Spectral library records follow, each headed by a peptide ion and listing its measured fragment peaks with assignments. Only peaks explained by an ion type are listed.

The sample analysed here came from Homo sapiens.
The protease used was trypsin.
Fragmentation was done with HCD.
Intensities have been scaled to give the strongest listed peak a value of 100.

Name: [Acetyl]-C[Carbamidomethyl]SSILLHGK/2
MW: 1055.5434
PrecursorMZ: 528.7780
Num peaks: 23
110.071 39 H immonium
129.102 22 y1-H2O
133.043 10 C(cam) immonium
147.113 18 y1
173.127 9 internal-SI-CO
175.053 52 a1
201.123 8 internal-SI
204.134 29 y2
262.086 11 a2
272.071 22 b2-H2O
290.079 15 b2
341.193 66 y3
359.101 35 b3-H2O
377.112 30 b3
454.276 39 y4
472.188 11 b4-H2O
490.203 21 b4
519.774 34 prec-H2O(2+)
567.359 57 y5
603.283 12 b5
680.441 32 y6
767.474 100 y7
854.503 36 y8
Confidence: 99%

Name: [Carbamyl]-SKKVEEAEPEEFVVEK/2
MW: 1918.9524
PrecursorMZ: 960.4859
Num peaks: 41
147.113 16 y1
227.102 12 internal-EP
229.118 5 internal-VE
258.144 17 y2-H2O
259.140 41 b2
276.153 21 y2
356.146 21 internal-EPE
357.212 4 y3-H2O
370.207 5 b3-NH3
375.223 38 y3
387.234 16 b3
468.295 4 b4-H2O
469.278 27 b4-NH3
474.292 16 y4
486.307 24 b4
503.214 13 internal-PEEF
598.324 4 b5-NH3
602.282 21 internal-PEEFV
615.343 13 b5
621.359 20 y5
727.365 13 b6-NH3
744.385 6 b6
750.395 5 y6
798.403 4 b7-NH3
815.424 6 b7
831.416 49 y14(2+)
927.445 12 b8-NH3
944.471 13 b8
951.975 34 prec-NH3(2+)
976.495 100 y8
1105.542 30 y9
1176.578 34 y10
1287.601 5 y11-H2O
1288.598 5 y11-NH3
1299.594 5 b11
1305.627 28 y11
1416.653 5 y12-H2O
1417.635 4 y12-NH3
1434.657 58 y12
1533.726 49 y13
1661.823 13 y14
Confidence: 98%

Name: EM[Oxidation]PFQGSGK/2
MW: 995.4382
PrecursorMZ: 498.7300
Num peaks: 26
120.082 2 F immonium
129.103 5 y1-H2O
130.087 2 y1-NH3
147.114 3 y1
186.124 2 y2-H2O
204.135 5 y2
213.088 16 b2-CH4SO
217.135 15 internal-PF-CO
245.130 7 internal-PF
259.076 26 b2-H2O
276.136 1 internal-FQ
277.087 10 b2
291.167 4 y3
330.179 2 y4-H2O
348.190 19 y4
360.690 10 y7(2+)
373.189 10 internal-PFQ
430.212 2 internal-PFQG
458.239 6 y5-H2O
459.223 14 y5-NH3
476.250 13 y5
517.243 4 internal-PFQGS
623.319 13 y6
702.360 5 y7-H2O
703.344 5 y7-NH3
720.372 100 y7
Confidence: 90%